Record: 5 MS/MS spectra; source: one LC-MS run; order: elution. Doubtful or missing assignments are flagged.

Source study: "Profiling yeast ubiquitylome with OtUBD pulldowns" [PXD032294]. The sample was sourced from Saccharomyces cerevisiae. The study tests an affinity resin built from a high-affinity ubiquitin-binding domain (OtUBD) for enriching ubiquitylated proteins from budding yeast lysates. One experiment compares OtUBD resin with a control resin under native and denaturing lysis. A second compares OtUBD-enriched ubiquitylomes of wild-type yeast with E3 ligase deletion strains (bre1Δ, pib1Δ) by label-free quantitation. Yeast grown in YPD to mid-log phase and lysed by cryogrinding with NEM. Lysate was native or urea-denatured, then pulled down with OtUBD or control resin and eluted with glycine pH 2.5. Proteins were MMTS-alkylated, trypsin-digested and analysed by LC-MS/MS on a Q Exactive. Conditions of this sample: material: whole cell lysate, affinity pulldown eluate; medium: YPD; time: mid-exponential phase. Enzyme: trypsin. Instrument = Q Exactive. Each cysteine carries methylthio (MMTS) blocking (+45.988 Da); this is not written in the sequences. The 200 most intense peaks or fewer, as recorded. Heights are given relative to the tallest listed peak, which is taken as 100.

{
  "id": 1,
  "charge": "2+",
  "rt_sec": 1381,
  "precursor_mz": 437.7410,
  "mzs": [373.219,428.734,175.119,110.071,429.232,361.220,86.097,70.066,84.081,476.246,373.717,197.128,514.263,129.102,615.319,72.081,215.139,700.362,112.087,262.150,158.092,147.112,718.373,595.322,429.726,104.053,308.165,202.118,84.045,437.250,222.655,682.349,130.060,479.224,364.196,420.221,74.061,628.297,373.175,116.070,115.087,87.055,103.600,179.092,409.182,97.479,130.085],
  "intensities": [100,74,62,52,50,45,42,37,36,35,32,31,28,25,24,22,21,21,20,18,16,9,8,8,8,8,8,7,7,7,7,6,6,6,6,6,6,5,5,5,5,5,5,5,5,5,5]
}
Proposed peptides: {"EIRDVSR": 0.90}
Theoretical neutral mass: 873.4668 Da
Error: +0.7 ppm
Share of listed intensity explained: 67%
Residues whose order the peaks leave open: I2-R3
Fragment ions:
373.219,y_6^2+
428.734,p-H2O^2+
175.119,y_1
429.232,p-H2O^2+ isotope
361.220,y_3
86.097,imm L/I
476.246,y_4
373.717,y_6^2+ isotope
514.263,b_4
615.319,y_5-NH3
72.081,imm V
215.139,a_2
700.362,b_6
112.087,imm R-NH3
262.150,y_2
158.092,y_1-NH3
595.322,b_5-H2O
308.165,y_5-NH3^2+
84.045,imm E-H2O
682.349,b_6-H2O

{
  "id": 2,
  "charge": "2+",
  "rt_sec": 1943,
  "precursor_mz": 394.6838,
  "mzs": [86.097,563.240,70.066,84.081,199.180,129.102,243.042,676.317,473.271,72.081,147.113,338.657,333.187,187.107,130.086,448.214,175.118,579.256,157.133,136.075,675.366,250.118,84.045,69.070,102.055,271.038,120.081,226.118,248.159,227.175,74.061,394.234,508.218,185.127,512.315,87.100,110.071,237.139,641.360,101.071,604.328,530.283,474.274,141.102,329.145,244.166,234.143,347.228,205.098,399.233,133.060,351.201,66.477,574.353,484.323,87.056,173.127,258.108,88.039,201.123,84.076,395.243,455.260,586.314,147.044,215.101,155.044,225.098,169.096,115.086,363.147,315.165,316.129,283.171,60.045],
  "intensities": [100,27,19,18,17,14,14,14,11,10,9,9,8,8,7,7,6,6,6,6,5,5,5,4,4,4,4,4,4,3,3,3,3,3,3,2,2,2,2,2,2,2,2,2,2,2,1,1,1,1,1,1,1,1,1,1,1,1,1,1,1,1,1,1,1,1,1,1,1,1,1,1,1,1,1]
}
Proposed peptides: unidentified

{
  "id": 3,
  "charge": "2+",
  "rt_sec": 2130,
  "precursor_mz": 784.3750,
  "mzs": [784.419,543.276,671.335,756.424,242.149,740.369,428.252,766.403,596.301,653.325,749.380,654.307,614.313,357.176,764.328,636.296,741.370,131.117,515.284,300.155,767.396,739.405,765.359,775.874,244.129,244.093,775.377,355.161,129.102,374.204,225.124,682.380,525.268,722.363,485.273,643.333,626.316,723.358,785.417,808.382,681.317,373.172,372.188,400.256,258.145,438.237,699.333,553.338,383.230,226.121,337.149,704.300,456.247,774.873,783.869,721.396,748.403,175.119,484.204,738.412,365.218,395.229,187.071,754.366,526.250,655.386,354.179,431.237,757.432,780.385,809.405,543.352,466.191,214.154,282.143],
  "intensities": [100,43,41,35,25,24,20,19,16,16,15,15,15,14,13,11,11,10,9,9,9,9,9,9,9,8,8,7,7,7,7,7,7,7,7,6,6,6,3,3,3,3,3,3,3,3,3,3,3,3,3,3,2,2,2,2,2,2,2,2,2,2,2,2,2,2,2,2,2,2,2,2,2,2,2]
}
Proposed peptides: unknown

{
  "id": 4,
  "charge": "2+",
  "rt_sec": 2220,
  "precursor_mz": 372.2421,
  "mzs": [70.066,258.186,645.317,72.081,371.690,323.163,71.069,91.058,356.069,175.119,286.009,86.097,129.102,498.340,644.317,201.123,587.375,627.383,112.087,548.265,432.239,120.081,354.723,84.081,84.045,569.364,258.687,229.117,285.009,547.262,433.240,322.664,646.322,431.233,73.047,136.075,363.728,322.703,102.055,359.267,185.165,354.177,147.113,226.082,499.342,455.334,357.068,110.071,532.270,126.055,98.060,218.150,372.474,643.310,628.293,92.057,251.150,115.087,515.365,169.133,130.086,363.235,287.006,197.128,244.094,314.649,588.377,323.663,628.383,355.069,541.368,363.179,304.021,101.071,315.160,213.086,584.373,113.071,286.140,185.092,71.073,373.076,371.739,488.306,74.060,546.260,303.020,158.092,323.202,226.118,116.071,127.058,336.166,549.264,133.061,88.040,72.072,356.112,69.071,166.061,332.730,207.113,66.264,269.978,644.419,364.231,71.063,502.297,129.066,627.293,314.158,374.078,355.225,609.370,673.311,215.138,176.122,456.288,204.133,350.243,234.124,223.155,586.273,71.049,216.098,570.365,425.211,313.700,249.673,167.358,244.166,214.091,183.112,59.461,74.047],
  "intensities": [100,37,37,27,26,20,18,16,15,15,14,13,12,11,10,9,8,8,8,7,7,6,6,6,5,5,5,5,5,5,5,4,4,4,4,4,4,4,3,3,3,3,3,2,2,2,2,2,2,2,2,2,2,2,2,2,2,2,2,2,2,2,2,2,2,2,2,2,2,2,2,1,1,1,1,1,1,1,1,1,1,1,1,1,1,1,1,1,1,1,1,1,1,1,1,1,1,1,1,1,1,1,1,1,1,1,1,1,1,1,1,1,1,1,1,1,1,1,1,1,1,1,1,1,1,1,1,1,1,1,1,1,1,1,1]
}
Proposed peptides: unassigned

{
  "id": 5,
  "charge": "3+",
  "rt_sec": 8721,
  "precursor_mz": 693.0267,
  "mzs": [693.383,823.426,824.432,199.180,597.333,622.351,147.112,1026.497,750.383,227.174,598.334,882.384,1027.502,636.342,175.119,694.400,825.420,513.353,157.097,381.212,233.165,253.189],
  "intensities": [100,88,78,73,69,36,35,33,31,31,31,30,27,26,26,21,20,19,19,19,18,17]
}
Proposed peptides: unidentified